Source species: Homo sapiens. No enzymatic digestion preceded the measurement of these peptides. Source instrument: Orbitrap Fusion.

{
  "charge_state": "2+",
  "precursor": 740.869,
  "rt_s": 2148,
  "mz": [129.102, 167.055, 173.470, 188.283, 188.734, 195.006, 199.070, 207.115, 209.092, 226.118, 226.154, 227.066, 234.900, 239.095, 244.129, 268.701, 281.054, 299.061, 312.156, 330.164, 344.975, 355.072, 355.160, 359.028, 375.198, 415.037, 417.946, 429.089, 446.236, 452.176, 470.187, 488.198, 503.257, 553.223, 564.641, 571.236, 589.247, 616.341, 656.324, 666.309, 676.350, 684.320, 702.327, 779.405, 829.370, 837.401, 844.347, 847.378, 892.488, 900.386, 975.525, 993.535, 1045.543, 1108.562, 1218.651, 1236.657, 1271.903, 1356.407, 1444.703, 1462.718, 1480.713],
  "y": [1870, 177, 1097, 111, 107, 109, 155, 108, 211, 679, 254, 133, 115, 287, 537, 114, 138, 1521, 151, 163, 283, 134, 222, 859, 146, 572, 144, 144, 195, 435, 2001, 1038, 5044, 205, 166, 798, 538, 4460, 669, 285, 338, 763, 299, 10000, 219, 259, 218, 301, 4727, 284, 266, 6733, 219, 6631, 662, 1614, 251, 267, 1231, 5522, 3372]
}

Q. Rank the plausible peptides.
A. EDKDTLYIGAREA (99%)

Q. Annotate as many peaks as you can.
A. 227.07 b2-H2O, 244.13 int DK, 312.16 int DTL-H2O, 330.16 int DTL, 355.16 b3-H2O, 375.20 y3, 446.24 y4, 470.19 b4-H2O, 488.20 b4, 503.26 y5, 571.24 b5-H2O, 589.25 b5, 616.34 y6, 676.35 y12^2, 684.32 b6-H2O, 702.33 b6, 779.41 y7, 847.38 b7-H2O, 892.49 y8, 975.53 y9-H2O, 993.54 y9, 1108.56 y10, 1218.65 y11-H2O, 1236.66 y11